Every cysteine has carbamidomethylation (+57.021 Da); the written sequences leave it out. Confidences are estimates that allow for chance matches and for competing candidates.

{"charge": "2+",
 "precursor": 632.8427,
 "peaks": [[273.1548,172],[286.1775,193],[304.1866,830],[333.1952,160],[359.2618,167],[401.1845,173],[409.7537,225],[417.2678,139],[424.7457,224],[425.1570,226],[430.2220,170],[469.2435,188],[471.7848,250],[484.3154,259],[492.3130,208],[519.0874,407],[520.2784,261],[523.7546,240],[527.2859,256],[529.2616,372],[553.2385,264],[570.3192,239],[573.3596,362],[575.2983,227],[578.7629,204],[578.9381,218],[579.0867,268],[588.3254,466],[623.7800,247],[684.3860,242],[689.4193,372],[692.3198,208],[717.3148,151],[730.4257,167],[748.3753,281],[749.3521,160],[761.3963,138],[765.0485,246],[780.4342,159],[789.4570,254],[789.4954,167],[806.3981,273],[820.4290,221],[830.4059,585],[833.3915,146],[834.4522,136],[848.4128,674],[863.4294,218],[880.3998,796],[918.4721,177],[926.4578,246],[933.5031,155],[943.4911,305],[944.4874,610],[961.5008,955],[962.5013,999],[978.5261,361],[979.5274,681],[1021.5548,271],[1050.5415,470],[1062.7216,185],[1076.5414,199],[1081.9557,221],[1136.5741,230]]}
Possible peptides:
1. TIAQDYGVLK[+86.0368]A (prob. 90%)
PTMs: hydroxyisobutyrylation on K10
Calculated monoisotopic mass: 1263.6711 Da
Precursor mass error: -0.2 ppm
Intensity explained: 44%
Bond coverage: 8 of 10
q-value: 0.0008
Protein's organism: Mus musculus
Precursor neutral mass: 1263.671 Da
Peptide ends: one end was not made by the enzyme
Residues whose order the peaks leave open: T1-I2, Q4-D5
Assignments: y8-NH3 (962.5013), b9 (961.5008), y2 (304.1866), y8 (979.5274), b8 (848.4128), b9-NH3 (944.4874), b8-H2O (830.4059), y9 (1050.5415), b10++ (588.3254), b5 (529.2616), y5 (573.3596), b9-H2O (943.4911), internal GVLK[+86.0368] (484.3154), b6 (692.3198), b3 (286.1775), b7 (749.3521), a9 (933.5031), y3 (417.2678)

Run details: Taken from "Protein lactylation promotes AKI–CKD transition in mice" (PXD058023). Derived from Mus musculus. The digesting enzyme was trypsin. The instrument was timsTOF Pro. Multiply charged fragments may be listed at their singly charged m/z, since the data were charge-deconvoluted.